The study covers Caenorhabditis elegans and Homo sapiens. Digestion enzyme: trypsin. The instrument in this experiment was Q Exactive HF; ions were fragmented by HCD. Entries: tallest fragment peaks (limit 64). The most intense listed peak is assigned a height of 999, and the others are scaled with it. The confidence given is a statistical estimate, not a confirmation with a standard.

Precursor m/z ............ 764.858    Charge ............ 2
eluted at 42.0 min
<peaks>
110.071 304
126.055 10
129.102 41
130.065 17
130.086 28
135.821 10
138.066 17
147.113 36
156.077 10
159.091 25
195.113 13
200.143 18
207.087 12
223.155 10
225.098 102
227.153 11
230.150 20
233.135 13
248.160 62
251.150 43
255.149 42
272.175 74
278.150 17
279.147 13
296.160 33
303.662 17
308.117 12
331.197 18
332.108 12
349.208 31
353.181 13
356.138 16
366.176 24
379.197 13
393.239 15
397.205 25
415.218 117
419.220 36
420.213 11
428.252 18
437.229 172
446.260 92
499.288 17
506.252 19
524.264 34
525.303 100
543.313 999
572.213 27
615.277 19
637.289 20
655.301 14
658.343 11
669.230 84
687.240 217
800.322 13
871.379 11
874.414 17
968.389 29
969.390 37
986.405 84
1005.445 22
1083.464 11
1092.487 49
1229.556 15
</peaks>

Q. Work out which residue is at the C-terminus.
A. K, lysine.

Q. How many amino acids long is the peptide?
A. The peptide is 13 residues long.

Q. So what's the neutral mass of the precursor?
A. 1527.701 Da, from (m/z − 1.00728) × 2.

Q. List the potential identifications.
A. WLHSMTDDPPTTK
Conf.: 99%

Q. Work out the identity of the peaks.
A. y1 at 147.113 | y2 at 248.160 | y3 at 349.208 | y4 at 446.260 | y5 at 543.313 | y6 at 658.343 | y8 at 874.414 | y10 at 1092.487 | y11 at 1229.556 | y11^2+ at 615.277 | b3 at 437.229 | b4 at 524.264 | b5 at 655.301 | b7 at 871.379 | b8 at 986.405 | b9 at 1083.464 | y1-H2O at 129.102 | y1-NH3 at 130.086 | y2-H2O at 230.150 | y3-H2O at 331.197 | y4-H2O at 428.252 | y5-H2O at 525.303 | b3-H2O at 419.220 | b4-H2O at 506.252 | b5-H2O at 637.289 | b8-H2O at 968.389 | a2 at 272.175 | int(PP) at 195.113 | int(HS-H2O) at 207.087 | int(LH-CO) at 223.155 | int(HS) at 225.098 | int(LH) at 251.150 | int(PPT-H2O) at 278.150 | int(PPT) at 296.160 | int(TDD) at 332.108 | int(HSM) at 356.138 | int(PPTT) at 397.205 | immonium H at 110.071 | immonium W at 159.091